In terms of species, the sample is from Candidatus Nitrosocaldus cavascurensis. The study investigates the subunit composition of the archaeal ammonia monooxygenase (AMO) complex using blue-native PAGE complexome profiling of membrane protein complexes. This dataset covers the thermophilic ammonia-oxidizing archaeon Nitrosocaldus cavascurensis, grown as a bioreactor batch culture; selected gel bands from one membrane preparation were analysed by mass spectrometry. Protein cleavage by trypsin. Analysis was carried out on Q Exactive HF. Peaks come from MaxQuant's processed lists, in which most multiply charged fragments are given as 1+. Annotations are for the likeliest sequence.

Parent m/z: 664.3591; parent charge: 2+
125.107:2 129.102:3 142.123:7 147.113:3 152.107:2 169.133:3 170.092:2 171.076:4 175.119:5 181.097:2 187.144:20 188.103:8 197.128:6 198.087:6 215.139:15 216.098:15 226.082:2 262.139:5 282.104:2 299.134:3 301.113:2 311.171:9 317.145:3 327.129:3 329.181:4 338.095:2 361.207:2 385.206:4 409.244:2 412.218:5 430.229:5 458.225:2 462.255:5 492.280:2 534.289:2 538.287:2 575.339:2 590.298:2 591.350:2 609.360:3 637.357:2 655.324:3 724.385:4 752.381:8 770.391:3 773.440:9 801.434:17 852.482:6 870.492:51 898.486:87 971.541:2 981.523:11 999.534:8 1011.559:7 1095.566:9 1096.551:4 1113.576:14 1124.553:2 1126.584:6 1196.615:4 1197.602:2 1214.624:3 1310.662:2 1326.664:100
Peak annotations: 147.113 y1, 262.139 y2, 361.207 y3, 462.255 y4, 575.339 y5, 801.434 y7, 898.486 y8, 999.534 y9, 1113.576 y10, 1214.624 y11, 215.139 b2, 329.181 b3, 430.229 b4, 129.102 y1-H2O, 981.523 y9-H2O, 1095.566 y10-H2O, 1096.551 y10-NH3, 1196.615 y11-H2O, 1197.602 y11-NH3, 197.128 b2-H2O, 311.171 b3-H2O, 412.218 b4-H2O, 187.144 a2, 188.103 int(TN-CO), 198.087 int(TN-H2O), 216.098 int(TN), 299.134 int(TNT-H2O), 317.145 int(TNT), 538.287 int(PPT(fo)LT), 637.357 int(PPT(fo)LTV), 655.324 int(PT(fo)LTVD)
Possible identities:
1) LTNTPPT(fo)LTVDK | 0.75
2) LTNT(fo)PPTLTVDK | 0.10
Same sequence; the site is what is uncertain.
From protein: Putative Surface associated S-layer protein (NCAV_0187, A0A2K5AP30) | Observed mass: 1326.704 Da